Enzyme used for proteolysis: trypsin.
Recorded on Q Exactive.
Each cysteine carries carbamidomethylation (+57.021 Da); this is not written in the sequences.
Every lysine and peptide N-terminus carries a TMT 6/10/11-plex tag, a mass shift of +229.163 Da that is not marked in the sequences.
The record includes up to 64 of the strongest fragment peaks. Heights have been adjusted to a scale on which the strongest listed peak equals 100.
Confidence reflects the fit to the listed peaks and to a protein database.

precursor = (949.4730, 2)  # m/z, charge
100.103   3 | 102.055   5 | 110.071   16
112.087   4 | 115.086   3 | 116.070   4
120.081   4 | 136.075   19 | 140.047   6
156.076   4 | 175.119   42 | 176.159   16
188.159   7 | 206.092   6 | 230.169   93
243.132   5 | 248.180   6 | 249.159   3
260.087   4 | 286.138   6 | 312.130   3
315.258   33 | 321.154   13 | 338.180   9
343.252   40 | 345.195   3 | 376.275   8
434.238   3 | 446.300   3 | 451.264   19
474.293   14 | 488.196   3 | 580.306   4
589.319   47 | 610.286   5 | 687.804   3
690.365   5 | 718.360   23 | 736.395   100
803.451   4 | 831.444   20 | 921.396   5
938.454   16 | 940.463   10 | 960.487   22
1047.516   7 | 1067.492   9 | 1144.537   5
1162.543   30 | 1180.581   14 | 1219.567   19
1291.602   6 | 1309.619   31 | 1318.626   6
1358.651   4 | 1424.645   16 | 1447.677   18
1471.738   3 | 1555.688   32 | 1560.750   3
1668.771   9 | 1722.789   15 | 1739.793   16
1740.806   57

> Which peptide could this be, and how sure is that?
IMDELESN(deam)GVEIYR
Match probability: 99%

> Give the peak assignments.
ion	m/z
imm E	102.055
imm R-17	112.087
imm Y	136.075
y1	175.119
intact tag	230.169
int EL	243.132
int SN(deam)G	260.087
int GVE	286.138
a1	315.258
y2-17	321.154
y2	338.180
b1	343.252
y3-17	434.238
a2	446.300
y3	451.264
b2	474.293
y4	580.306
b3	589.319
a4	690.365
b4	718.360
y6	736.395
a5	803.451
b5	831.444
y8	938.454
precursor-18^2	940.463
b6	960.487
b7	1047.516
y9	1067.492
b8-18	1144.537
b8	1162.543
y10	1180.581
b9	1219.567
y11-18	1291.602
y11	1309.619
b10	1318.626
y12	1424.645
b11	1447.677
y13	1555.688
b12	1560.750